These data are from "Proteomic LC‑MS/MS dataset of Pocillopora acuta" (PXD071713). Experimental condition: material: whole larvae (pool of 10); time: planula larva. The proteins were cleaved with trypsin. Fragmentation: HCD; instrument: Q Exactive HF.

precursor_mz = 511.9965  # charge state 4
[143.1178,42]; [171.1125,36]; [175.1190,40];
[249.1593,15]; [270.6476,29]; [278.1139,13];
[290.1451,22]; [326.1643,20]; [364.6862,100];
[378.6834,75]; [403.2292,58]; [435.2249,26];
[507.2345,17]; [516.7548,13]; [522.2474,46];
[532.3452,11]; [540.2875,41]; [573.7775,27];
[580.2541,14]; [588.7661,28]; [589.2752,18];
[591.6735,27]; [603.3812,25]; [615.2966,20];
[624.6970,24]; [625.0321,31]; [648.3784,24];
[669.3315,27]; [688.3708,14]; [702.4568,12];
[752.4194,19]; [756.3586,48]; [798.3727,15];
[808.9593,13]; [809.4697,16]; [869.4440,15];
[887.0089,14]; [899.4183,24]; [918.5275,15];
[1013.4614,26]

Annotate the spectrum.
- y1+, 175.1190
- y2+, 290.1451
- y3+, 403.2292
- y4+, 540.2875
- y4++, 270.6476
- y5+, 669.3315
- y6+, 798.3727
- y7+, 899.4183
- y8+, 1013.4614
- y8++, 507.2345
- y9++, 588.7661
- b4+, 522.2474
- b6+, 756.3586
- b6++, 378.6834
- b7+, 869.4440
- b8++, 516.7548
- b9++, 573.7775
- y5-H2O++, 326.1643
- y9-NH3++, 580.2541
- b10-H2O++, 615.2966
- int. YN, 278.1139

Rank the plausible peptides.
#1 MRFSPHIYNTEEHIDR: 99%

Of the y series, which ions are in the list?
y1, y2, y3, y4, y5, y6, y7, y8 and y9.

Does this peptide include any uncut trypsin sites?
1 (after R2).

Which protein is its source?
Aminotransferase class V domain-containing protein (pdam_00012627, A0A3M6UCN8, Pocillopora damicornis), residues 307 to 322 (shared; other genes: 1).

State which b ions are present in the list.
b4, b6, b7, b8 and b9.